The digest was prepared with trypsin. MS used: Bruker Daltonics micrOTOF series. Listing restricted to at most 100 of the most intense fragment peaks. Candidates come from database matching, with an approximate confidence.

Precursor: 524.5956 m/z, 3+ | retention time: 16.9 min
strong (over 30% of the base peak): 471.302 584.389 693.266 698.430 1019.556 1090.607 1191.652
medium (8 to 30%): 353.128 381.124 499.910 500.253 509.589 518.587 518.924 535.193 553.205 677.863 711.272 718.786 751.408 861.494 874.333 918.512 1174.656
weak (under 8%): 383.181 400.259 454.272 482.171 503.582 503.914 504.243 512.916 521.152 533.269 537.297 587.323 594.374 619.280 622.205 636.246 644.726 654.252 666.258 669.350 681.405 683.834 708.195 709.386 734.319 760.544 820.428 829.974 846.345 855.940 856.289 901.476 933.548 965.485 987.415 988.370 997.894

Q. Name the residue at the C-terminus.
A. K (lysine).

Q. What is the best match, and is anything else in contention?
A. (cam)-C(cam)YTATGYNLARPK
How sure: 0.90

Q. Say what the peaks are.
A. {"a2": 353.128, "b2": 381.124, "y3": 400.259, "y4-NH3": 454.272, "y4": 471.302, "b3": 482.171, "parent-H2O^3": 518.587, "parent-NH3^3": 518.924, "b4-H2O": 535.193, "y10-NH3^2": 537.297, "b4": 553.205, "y5": 584.389, "y11-H2O^2": 587.323, "b5-H2O": 636.246, "b5": 654.252, "y12-NH3^2": 669.350, "y12^2": 677.863, "y6-NH3": 681.405, "b6-H2O": 693.266, "y6": 698.430, "b6": 711.272, "a7": 846.345, "y7": 861.494, "b7": 874.333, "y8-NH3": 901.476, "y8": 918.512, "b8": 988.370, "y9": 1019.556, "y10": 1090.607, "y11": 1191.652}

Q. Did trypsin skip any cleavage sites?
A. There are none.